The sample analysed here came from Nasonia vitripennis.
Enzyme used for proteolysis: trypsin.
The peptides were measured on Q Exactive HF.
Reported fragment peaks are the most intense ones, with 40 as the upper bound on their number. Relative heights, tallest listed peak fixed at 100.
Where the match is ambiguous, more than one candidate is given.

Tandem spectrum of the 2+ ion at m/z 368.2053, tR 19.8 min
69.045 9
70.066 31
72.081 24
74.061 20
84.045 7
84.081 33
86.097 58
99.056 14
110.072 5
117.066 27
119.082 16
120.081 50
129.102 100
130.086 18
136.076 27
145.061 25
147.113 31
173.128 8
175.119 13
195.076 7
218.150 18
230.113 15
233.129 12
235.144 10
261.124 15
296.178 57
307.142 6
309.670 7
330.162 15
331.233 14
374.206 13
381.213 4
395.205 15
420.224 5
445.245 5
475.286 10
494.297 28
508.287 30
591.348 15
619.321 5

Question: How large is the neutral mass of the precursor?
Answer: Evaluating 2 × (m/z − 1.00728) gives 734.396 Da.

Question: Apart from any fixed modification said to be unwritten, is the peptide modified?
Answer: Negative.

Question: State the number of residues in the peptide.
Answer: 7 residues.

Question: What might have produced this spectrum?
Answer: GSPYLAK
Probability: 99%

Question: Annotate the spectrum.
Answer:
* 129.102 = y1-H2O
* 86.097 = imm(L/I)
* 296.178 = y5++
* 84.081 = imm(K-NH3)
* 70.066 = imm(P)
* 147.113 = y1
* 494.297 = y4
* 117.066 = a2
* 136.076 = imm(Y)
* 145.061 = b2
* 130.086 = y1-NH3
* 218.150 = y2
* 591.348 = y5
* 261.124 = int(PY)
* 331.233 = y3
* 374.206 = int(PYL)
* 233.129 = int(PY-CO)
* 445.245 = int(PYLA)

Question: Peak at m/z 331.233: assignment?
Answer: The identity of the m/z 331.233 peak is y3: the last 3 residues (LAK), charge 1+.

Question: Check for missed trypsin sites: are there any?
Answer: The peptide contains none.